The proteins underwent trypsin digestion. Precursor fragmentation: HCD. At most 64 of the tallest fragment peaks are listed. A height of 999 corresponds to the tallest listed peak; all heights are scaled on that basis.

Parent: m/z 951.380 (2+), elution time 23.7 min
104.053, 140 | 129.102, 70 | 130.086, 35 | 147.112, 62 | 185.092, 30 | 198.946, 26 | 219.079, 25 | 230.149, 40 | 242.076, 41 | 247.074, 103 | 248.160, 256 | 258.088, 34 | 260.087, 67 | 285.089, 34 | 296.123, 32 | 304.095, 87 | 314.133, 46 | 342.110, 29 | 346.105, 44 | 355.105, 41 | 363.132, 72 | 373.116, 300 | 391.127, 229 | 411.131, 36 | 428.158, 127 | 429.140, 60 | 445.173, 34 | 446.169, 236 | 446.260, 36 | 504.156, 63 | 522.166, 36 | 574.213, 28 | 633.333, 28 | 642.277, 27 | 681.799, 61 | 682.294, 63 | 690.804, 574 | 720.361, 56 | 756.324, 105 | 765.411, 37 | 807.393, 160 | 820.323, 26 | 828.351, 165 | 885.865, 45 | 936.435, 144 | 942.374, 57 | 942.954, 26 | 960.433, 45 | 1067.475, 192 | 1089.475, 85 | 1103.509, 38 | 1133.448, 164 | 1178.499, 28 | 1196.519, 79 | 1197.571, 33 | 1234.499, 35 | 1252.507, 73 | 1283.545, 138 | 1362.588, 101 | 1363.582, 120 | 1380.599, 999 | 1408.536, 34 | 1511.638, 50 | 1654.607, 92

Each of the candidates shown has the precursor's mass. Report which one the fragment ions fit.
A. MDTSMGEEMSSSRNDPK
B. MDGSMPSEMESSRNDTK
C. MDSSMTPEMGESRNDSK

Candidate B, MDGSMPSEMESSRNDTK. Matches among the b and y ions: 4 for A, 21 for B and 4 for C.

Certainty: 0.99
Annotated peaks: M immonium = 104.053, y1-H2O = 129.102, y1-NH3 = 130.086, y1 = 147.112, PS internal = 185.092, a2 = 219.079, y2-H2O = 230.149, DGS-H2O internal = 242.076, b2 = 247.074, y2 = 248.160, DGS internal = 260.087, PSE-H2O internal = 296.123, b3 = 304.095, PSE internal = 314.133, a4 = 363.132, b4-H2O = 373.116, b4 = 391.127, MPSE internal = 445.173, b5-H2O = 504.156, b5 = 522.166, PSEME internal = 574.213, y5 = 633.333, y11(2+) = 642.277, y12-H2O(2+) = 681.799, y12-NH3(2+) = 682.294, y12(2+) = 690.804, y6 = 720.361, y13(2+) = 756.324, y7 = 807.393, y15(2+) = 828.351, y16(2+) = 885.865, y8 = 936.435, precursor-H2O(2+) = 942.374, y9 = 1067.475, y10-H2O = 1178.499, y10 = 1196.519, y11 = 1283.545, y12-H2O = 1362.588, y12-NH3 = 1363.582, y12 = 1380.599, y13 = 1511.638, b15 = 1654.607